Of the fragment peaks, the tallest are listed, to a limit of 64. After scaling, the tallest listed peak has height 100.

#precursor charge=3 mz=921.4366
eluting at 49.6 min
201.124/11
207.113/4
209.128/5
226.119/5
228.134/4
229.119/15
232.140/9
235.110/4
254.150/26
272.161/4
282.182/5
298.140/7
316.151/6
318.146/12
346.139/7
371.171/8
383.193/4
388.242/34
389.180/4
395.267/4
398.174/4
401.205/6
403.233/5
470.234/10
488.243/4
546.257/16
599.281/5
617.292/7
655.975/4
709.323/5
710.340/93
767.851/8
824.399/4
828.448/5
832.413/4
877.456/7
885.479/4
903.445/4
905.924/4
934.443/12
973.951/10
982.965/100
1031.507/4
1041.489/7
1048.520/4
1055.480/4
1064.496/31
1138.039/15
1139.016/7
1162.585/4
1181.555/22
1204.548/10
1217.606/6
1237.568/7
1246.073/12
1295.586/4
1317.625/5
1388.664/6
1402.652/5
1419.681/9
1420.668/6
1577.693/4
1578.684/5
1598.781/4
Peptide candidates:
1. ATVESFYPGYLDGQGEQAGAFADRGR [99%]
PTMs: none; Molecular formula: C121H176N34O41; Calculated mass: 2761.2732 Da
Peaks accounted for:
* 201.12 = internal TV
* 207.11 = internal SF-CO
* 229.12 = internal VE
* 232.14 = y2+
* 235.11 = internal SF
* 254.15 = b3-H2O+
* 272.16 = b3+
* 298.14 = internal VES-H2O
* 316.15 = internal VES
* 318.15 = internal YPG
* 383.19 = b4-H2O+
* 388.24 = y3+
* 398.17 = internal SFY
* 401.21 = b4+
* 488.24 = b5+
* 546.26 = internal PGYLD
* 617.29 = b6-H2O+
* 710.34 = y14++
* 767.85 = y15++
* 824.40 = y16++
* 832.41 = y8-NH3+
* 903.45 = y9-NH3+
* 905.92 = y17++
* 934.44 = y18++
* 973.95 = y19-H2O++
* 982.97 = y19++
* 1031.51 = y10-NH3+
* 1048.52 = y10+
* 1055.48 = y20-H2O++
* 1064.50 = y20++
* 1138.04 = y21++
* 1181.56 = y22++
* 1237.57 = y23-NH3++
* 1246.07 = y23++
* 1295.59 = y24++
* 1402.65 = y14-NH3+
* 1419.68 = y14+

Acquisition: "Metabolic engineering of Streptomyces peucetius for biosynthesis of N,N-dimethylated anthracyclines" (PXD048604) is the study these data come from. Organism of origin: Streptomyces peucetius subsp. caesius. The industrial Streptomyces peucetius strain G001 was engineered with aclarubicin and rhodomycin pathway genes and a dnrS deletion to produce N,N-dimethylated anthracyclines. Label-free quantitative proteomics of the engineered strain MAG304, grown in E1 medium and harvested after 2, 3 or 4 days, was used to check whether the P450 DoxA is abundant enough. Digestion: trypsin. For these measurements the instrument was Q Exactive HF and fragmentation was done by HCD.